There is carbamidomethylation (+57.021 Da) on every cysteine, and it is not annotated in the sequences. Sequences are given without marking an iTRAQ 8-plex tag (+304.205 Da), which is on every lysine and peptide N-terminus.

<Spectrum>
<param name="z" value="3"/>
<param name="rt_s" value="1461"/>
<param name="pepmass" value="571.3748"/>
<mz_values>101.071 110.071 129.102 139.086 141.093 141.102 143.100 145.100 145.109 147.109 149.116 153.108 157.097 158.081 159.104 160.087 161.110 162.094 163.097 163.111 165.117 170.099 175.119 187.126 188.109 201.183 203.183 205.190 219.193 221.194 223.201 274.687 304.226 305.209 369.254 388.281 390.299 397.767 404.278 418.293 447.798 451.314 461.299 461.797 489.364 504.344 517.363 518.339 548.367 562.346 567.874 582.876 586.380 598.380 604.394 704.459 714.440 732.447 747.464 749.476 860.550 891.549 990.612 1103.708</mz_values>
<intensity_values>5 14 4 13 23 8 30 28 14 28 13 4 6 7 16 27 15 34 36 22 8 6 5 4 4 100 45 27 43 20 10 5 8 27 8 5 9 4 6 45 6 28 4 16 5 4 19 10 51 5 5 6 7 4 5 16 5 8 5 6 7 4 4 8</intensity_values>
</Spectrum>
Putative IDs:
#1 LVSQKPK 99%
Precursor error: -5.7 ppm
Source protein: Glucosidase 2 subunit beta (PRKCSH, P14314)
Taxon: Homo sapiens
Order taken from the database: none
Assigned peaks:
| m/z | ion |
|---|---|
| 451.314 | y1 |
| 548.367 | y2 |
| 274.687 | y2++ |
| 598.380 | y5++ |
| 418.293 | b1 |
| 517.363 | b2 |
| 604.394 | b3 |
| 732.447 | b4 |
| 582.876 | b5++ |
| 586.380 | b3-H2O |
| 714.440 | b4-H2O |
| 390.299 | a1 |
| 489.364 | a2 |
| 704.459 | a4 |
| 747.464 | int VSQK |
| 101.071 | immonium Q |
| 305.209 | tag ion |

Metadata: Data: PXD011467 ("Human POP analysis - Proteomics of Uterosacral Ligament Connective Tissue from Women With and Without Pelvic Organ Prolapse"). Species: Homo sapiens. Conditions of this sample: material: uterosacral ligament connective tissue. The digestion used trypsin. Acquisition instrument: Q Exactive.